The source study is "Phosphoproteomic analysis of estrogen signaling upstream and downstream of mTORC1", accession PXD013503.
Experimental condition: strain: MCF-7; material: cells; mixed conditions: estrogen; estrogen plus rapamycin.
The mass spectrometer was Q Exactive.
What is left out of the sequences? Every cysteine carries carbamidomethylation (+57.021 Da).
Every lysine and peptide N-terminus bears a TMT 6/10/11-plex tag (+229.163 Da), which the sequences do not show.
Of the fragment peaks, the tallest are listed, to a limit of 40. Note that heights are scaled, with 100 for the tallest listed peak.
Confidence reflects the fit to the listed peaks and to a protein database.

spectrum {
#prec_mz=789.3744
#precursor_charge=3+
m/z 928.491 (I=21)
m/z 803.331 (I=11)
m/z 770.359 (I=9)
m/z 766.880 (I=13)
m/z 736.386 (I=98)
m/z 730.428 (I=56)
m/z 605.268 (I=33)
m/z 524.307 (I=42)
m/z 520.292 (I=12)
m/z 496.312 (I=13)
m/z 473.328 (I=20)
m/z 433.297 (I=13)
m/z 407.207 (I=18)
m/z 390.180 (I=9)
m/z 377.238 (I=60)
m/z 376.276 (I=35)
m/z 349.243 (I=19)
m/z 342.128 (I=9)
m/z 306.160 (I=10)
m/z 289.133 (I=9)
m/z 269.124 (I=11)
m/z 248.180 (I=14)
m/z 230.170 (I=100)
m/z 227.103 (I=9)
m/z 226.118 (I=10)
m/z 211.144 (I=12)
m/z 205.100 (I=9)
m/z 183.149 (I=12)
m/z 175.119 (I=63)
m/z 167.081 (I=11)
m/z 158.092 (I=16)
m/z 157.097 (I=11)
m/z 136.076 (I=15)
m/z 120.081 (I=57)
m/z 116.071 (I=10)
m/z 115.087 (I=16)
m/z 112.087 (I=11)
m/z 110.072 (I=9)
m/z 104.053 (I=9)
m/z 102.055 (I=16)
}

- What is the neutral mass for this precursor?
  2365.101 Da. Working: subtract the proton mass 1.00728 from the m/z, then multiply by 3.

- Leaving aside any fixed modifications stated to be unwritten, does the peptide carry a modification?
  Yes: phosphorylation on S11.

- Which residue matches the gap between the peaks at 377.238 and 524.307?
  Observed difference: 147.069. Matching residue: phenylalanine (F). Residue mass: 147.068.

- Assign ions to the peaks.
  y1	175.119
y2	306.160
y3	407.207
y4	520.292
y6	730.428
b1	377.238
b2	524.307
b4	736.386
y1-NH3	158.092
y2-NH3	289.133
y3-NH3	390.180
y8-H3PO4	928.491
y13-H3PO4^2+	766.880
a1	349.243
a2	496.312
int PL-CO	183.149
int FG	205.100
int PL	211.144
int PDE	342.128
immonium E	102.055
immonium M	104.053
immonium R-NH3	112.087
immonium F	120.081
tag ion	230.170

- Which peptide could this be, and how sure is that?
  1) FFPDERFGDES(ph)PLLTMR 99%

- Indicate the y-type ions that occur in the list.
  y1, y2, y3, y4 and y6.

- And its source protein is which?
  BTB/POZ domain-containing protein 7 (BTBD7, Q9P203), residues 712 to 728.